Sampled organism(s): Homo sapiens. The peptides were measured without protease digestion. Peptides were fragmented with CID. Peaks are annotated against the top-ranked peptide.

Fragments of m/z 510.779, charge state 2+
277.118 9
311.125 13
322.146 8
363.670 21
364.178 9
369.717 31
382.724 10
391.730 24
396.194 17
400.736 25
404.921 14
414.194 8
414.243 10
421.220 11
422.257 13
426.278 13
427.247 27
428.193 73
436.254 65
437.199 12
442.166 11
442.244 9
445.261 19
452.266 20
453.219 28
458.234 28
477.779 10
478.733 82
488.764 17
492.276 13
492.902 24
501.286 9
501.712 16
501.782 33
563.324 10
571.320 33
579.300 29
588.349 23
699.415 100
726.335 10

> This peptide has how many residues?
It has 9 residues.

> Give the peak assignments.
322.15 = y3 +TAM; 563.32 = y5 +LK; 458.23 = b4; 571.32 = b5 +L; 699.42 = b6 +K; 400.74 = b7 2+ +T; 436.25 = b8 2+ +A; 391.73 = b7-H2O 2+; 427.25 = b8-H2O 2+; 501.78 = p-H2O 2+

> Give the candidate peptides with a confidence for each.
TRAELKTAM
Estimated probability: 99%
Probably mixed in: DRVAHM(+15.99)EF [z=2] - 442.17 = y3; 442.24 = b4; 579.30 = b5; 726.34 = b6